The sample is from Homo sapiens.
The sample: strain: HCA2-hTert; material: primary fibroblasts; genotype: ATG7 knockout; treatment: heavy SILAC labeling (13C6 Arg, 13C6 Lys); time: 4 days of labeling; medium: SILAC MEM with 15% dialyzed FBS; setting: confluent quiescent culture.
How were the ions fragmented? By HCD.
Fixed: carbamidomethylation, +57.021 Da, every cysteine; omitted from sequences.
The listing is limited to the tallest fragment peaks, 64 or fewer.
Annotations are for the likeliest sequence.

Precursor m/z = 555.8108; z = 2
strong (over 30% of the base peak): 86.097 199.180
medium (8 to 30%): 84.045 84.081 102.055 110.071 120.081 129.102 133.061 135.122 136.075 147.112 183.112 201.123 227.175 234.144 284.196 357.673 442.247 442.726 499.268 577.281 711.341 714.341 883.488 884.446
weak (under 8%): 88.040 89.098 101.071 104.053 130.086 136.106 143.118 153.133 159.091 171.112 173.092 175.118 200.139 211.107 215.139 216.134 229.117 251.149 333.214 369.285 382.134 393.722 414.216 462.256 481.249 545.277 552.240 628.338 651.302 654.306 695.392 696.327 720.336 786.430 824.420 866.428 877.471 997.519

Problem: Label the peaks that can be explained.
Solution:
ion	m/z
y1	147.112
y2	234.144
y3	333.214
y4	462.256
y5	577.281
y6	714.341
y6++	357.673
y7++	414.216
y8	884.446
y8++	442.726
y9	997.519
y9++	499.268
b2	227.175
b3	284.196
b8	877.471
y1-H2O	129.102
y1-NH3	130.086
y2-H2O	216.134
y6-H2O	696.327
y8-H2O	866.428
a2	199.180
int. LG-CO	143.118
int. LG	171.112
int. EV-CO	201.123
int. EV-H2O	211.107
int. EV	229.117
int. IH	251.149
int. HN[Deamidated]E	382.134
imm. E-H2O	84.045
imm. K-NH3	84.081
imm. L/I	86.097
imm. E	102.055
imm. H	110.071

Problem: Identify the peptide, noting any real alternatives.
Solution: ILGIHN[Deamidated]EVSK (99%)

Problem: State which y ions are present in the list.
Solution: y1, y2, y3, y4, y5, y6, y7, y8 and y9.